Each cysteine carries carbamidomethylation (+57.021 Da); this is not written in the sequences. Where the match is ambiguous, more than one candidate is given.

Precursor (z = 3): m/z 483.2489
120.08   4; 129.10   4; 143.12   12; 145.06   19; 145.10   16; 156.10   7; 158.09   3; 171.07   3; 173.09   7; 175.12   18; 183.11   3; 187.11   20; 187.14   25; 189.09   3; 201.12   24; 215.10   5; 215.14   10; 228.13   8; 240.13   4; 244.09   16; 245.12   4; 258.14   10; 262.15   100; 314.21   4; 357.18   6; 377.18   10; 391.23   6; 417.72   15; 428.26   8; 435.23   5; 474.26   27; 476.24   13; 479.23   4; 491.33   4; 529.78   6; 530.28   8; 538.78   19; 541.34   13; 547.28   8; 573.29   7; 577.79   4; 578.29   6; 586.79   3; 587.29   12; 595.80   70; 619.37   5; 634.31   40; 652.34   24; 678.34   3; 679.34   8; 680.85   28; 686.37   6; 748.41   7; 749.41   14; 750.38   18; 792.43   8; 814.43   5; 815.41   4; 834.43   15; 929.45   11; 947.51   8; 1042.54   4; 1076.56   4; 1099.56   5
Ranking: {"SGLNELK(+72.02)SAVDSR": "50%"}
Precursor neutral mass: 1446.725 Da
Fragment matches:
145.06 b2+
158.09 y1-NH3+
175.12 y1+
187.11 int. VD-CO
215.10 int. VD
228.13 int. LN
240.13 b3-H2O+
244.09 int. NE
245.12 y2-NH3+
258.14 b3+
262.15 y2+
314.21 int. LK(+72.02)
357.18 int. LNE
377.18 y3+
417.72 y7++
435.23 y11+++
474.26 y8++
476.24 y4+
529.78 y9-H2O++
530.28 int. ELK(+72.02)S
538.78 y9++
547.28 y5+
586.79 y10-H2O++
587.29 y10-NH3++
595.80 y10++
634.31 y6+
652.34 y11++
680.85 y12++
814.43 b7+
834.43 y7+
947.51 y8+
1076.56 y9+

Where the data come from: organism=Nitrososphaera viennensis EN76. Experimental condition: strain: EN76; material: membrane protein complex (ammonia monooxygenase band); treatment: DSSO cross-linking; medium: freshwater medium with ammonium chloride and pyruvate, continuous culture; extract: DDM membrane extract, BN-PAGE band 7. Enzyme used for proteolysis: trypsin. These are HCD spectra acquired on Q Exactive HF.